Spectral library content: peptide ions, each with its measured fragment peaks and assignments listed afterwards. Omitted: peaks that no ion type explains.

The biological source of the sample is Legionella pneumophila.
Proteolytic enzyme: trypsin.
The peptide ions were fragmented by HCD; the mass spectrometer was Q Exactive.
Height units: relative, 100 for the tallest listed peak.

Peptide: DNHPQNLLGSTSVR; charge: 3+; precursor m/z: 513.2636
101.071 7 imm. Q
110.072 11 imm. H
175.119 14 y1
340.162 5 int PQN
353.649 3 b6(2+)
361.219 6 y3
367.136 8 b3
410.191 4 b7(2+)
462.268 8 y4
549.299 10 y5
588.310 8 y6-18
592.247 7 b5
606.321 100 y6
678.296 4 a6
689.265 3 b6-17
706.291 38 b6
719.405 28 y7
791.380 5 a7
802.349 3 b7-17
819.375 28 b7
Posterior probability: 99%

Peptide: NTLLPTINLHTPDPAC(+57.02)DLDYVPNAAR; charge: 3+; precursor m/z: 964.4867
143.081 4 int AA
175.119 5 y1
187.144 3 int TL-28
188.103 16 a2
198.087 14 b2-18
215.139 7 int TL
216.098 80 b2
239.114 3 int HT
294.181 3 int LPT-18
301.187 40 a3
311.171 42 b3-18
312.156 4 b3-17
312.191 4 int LPT
329.182 100 b3
352.198 3 int LHT
414.271 3 a4
424.256 5 b4-18
425.239 3 b4-17
426.234 6 int PTIN
442.266 23 b4
511.323 4 a5
528.289 53 y5
539.319 7 b5
627.358 12 y6
676.378 16 int PTINLH
731.342 4 y13(2+)
790.421 28 y7
905.447 12 y8
956.438 3 y17(2+)
1018.532 10 y9
1133.560 6 y10
1216.589 13 y22-18(2+)
1225.593 38 y22(2+)
1282.136 5 y23(2+)
1293.590 3 y11
1461.680 32 y13
1673.759 26 y15
1774.804 9 y16
1911.872 5 y17
Posterior probability: 99%

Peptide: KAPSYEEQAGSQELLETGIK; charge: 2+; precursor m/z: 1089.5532
129.102 37 y1-18
130.086 9 y1-17
136.076 11 imm. Y
147.113 22 y1
185.092 9 int PS
200.139 8 b2
260.197 8 y2
317.218 32 y3
330.145 10 int PSY-18
348.155 14 int PSY
418.266 64 y4
477.198 28 int PSYE
547.288 7 b5
547.309 38 y5
606.241 20 int PSYEE
660.393 29 y6
676.330 13 b6
734.299 19 int PSYEEQ
773.477 18 y7
805.374 15 b7
902.520 14 y8
933.432 13 b8
980.981 10 y18-18(2+)
981.477 14 y18-17(2+)
989.985 100 y18(2+)
1004.469 19 b9
1025.503 18 y19(2+)
1030.578 11 y9
1080.545 23 p-18(2+)
1117.610 15 y10
1174.633 65 y11
1245.670 50 y12
1356.702 11 y13-17
1373.729 26 y13
1502.771 25 y14
1518.707 8 b14
1631.807 25 b15
1760.835 13 b16
Posterior probability: 99%

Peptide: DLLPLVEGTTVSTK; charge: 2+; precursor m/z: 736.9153
102.056 5 imm. E
129.103 15 y1-18
147.113 4 y1
201.123 69 a2
229.118 100 b2
310.212 16 int PLV
335.192 10 y3
342.203 4 b3
434.261 4 y4
439.255 21 b4
535.307 5 y5
566.317 27 y11(2+)
693.378 26 y7
804.409 5 y8-18
822.421 34 y8
921.489 48 y9
1034.573 14 y10
1131.627 84 y11
Posterior probability: 99%